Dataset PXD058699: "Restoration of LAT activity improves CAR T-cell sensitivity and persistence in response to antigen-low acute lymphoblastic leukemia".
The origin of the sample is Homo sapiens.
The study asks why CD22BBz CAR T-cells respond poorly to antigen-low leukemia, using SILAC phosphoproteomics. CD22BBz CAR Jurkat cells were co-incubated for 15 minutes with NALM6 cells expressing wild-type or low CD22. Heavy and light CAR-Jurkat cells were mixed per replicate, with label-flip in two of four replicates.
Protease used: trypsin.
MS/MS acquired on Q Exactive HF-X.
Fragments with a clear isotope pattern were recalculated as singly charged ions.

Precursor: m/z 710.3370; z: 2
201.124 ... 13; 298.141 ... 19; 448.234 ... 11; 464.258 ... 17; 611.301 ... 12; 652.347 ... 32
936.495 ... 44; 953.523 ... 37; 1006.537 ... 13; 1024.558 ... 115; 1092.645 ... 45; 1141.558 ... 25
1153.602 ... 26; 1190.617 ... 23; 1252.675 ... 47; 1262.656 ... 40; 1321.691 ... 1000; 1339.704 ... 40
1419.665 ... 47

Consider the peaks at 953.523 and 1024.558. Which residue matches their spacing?
They sit 71.035 apart, and that matches alanine (A) (residue mass 71.037).

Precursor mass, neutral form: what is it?
1418.659 Da [(m/z − 1.00728) × 2].

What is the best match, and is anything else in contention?
- S[+79.9663]VEAPTER[+6.0201]PGER[+6.0201], 99%

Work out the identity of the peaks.
464.258 is y4 | 953.523 is y8 | 1024.558 is y9 | 1153.602 is y10 | 1252.675 is y11 | 936.495 is y8-NH3 | 298.141 is b3-H3PO4 | 1141.558 is b11-H3PO4 | 1419.665 is precursor

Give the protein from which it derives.
Gem-associated protein 8 (GEMIN8, Q9NWZ8), residues 185 to 196.

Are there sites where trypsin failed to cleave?
None were missed.

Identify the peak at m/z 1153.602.
The identity of the m/z 1153.602 peak is y10: the last 10 residues (EAPTERPGER), charge 1+.